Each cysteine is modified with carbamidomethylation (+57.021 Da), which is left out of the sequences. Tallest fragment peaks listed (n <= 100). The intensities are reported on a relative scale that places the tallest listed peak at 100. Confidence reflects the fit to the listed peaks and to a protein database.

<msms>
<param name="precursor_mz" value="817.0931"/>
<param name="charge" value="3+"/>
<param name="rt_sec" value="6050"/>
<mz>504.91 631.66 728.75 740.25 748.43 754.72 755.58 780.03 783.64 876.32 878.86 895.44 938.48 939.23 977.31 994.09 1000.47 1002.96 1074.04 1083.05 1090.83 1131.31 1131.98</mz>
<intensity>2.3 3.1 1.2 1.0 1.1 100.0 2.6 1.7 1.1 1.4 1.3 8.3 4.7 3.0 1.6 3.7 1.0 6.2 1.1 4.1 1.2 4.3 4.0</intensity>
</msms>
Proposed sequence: TSPCQSPTISEGPVPSLPVRPSR
Estimated confidence: very likely, 90%
Modifications: only the fixed ones
Elemental formula: C104H173N31O35S
Explained intensity: 83%
Backbone bonds with an ion: 7 of 22
Protein: Synaptojanin-1 (SYNJ1, A0A3Q1MIH5)
Assigned peaks:
504.91 → y9²⁺
631.66 → y12²⁺
754.72 → y21³⁺
895.44 → y17²⁺
938.48 → y18²⁺
1002.96 → y19²⁺
1083.05 → y20²⁺
1131.31 → y21²⁺

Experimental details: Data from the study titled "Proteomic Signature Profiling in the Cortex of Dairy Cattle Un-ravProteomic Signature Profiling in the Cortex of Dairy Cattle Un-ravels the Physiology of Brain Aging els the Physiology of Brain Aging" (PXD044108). The sample was sourced from Bos taurus. Recorded for this sample: material: brain cortex; health: healthy; treatment: aged (16-24 years). Digestion of the proteins employed trypsin. Spectra were acquired by CID fragmentation; the instrument was LTQ Orbitrap. MS2 resolution: low (0.5 m/z tolerance).